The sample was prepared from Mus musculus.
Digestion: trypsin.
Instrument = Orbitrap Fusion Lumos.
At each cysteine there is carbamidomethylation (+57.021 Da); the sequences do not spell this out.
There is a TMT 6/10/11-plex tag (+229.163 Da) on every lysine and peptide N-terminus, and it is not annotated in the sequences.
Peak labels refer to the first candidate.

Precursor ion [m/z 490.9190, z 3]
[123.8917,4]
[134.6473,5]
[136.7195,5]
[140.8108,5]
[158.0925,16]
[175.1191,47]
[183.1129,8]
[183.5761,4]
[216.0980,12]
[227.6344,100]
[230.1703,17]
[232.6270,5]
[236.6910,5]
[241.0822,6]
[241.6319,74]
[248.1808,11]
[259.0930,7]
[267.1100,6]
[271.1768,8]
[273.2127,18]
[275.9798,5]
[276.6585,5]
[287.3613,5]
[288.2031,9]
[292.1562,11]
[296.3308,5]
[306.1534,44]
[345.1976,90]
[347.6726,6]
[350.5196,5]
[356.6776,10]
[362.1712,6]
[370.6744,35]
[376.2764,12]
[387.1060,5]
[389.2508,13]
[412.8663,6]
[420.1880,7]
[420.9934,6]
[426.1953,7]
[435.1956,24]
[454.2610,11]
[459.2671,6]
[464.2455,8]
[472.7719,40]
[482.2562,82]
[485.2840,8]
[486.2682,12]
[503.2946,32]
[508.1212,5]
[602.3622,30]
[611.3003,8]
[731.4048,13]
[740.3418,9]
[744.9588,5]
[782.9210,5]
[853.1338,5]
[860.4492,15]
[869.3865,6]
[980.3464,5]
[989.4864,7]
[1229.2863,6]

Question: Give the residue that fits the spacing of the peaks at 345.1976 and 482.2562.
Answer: The distance between the peaks is 137.0586, which fits the residue mass of histidine (H), 137.0589.

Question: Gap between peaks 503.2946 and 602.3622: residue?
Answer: That is a gap of 99.0676, so it matches valine (V) (residue mass 99.0684).

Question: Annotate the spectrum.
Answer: 175.1191 [y1], 288.2031 [y2], 389.2508 [y3], 503.2946 [y4], 602.3622 [y5], 731.4048 [y6], 860.4492 [y7], 989.4864 [y8], 345.1976 [b1], 482.2562 [b2], 241.6319 [b2++], 611.3003 [b3], 306.1534 [b3++], 740.3418 [b4], 370.6744 [b4++], 869.3865 [b5], 435.1956 [b5++], 158.0925 [y1-NH3], 271.1768 [y2-NH3], 485.2840 [y4-H2O], 486.2682 [y4-NH3], 464.2455 [b2-H2O], 232.6270 [b2-H2O++], 426.1953 [b5-H2O++], 454.2610 [a2], 216.0980 [internal NT], 241.0822 [internal EE-H2O], 259.0930 [internal EE], 267.1100 [internal HE], 230.1703 [whole tag]

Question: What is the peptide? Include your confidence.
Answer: {"N[Deamidated]HEEEVNTLR": "99%"}